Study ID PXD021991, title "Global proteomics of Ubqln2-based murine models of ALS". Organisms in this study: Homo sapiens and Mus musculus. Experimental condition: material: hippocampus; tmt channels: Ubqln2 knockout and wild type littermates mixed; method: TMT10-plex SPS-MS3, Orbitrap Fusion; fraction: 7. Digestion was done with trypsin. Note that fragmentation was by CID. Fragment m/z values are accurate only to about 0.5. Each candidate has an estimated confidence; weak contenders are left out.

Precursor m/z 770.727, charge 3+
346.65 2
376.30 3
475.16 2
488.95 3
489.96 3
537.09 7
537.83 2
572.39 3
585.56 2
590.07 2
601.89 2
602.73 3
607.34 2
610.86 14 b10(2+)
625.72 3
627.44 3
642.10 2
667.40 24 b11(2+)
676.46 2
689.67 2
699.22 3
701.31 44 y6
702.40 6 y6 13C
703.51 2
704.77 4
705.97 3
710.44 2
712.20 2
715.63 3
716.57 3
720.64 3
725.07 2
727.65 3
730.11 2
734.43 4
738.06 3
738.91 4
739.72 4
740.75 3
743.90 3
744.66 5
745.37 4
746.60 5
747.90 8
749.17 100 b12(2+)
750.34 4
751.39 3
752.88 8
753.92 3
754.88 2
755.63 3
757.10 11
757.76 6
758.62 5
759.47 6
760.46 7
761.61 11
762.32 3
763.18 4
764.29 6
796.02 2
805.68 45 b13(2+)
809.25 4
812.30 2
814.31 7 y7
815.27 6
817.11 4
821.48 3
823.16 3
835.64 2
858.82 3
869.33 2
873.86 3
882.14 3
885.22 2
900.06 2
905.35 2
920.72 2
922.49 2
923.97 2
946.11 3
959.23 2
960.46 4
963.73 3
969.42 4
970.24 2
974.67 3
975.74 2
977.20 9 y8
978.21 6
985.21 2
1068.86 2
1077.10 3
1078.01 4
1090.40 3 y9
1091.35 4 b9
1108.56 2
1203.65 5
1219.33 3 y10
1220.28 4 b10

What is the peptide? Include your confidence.
- (tmt)-SATESADSIEIYIPEAQTR (prob. 0.99)